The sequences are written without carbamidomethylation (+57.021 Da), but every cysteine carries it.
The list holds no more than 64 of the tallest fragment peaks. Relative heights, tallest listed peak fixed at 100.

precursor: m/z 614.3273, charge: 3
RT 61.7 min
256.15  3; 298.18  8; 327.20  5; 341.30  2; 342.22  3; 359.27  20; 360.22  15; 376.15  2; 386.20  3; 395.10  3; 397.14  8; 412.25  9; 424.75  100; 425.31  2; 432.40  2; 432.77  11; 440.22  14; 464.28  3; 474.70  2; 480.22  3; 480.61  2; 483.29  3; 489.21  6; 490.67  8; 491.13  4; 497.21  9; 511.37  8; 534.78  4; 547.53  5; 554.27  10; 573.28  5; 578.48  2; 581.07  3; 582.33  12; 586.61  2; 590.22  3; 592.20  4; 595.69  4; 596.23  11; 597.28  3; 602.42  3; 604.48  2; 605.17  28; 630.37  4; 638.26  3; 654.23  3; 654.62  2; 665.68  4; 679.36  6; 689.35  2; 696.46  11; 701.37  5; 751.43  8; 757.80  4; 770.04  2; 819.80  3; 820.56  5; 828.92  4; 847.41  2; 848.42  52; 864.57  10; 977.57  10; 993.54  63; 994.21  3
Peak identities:
mz,ion
751.43,y7
848.42,y8
424.75,y8^2+
977.57,y9
573.28,y11^2+
630.37,y12^2+
701.37,y14^2+
828.92,y17^2+
256.15,b3
327.20,b4
440.22,b5
511.37,b6
582.33,b7
696.46,b8
397.14,b9^2+
432.77,b10^2+
993.54,b11
497.21,b11^2+
412.25,a5
864.57,b10 or y18^2+
Candidate sequences:
1. LAAALAANPAEPPPPSPEK | 99%
Mods: none | Formula: C83H133N21O26 | Monoisotopic mass: 1839.9731 Da | Precursor mass error: -7.0 ppm | Bonds covered: 11 of 18 | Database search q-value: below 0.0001 | Neutral mass: 1839.960 Da

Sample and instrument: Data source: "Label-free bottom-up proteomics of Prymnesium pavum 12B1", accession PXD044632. The sample comes from Prymnesium parvum. Conditions of this sample: strain: 12B1; material: lyophilized cell pellet; extract: tryptic peptides (urea/SDS lysate). Cleaved with trypsin. Instrument: Orbitrap Fusion; fragmentation: CID. Fragment masses are of low resolution, good to about 0.5 m/z.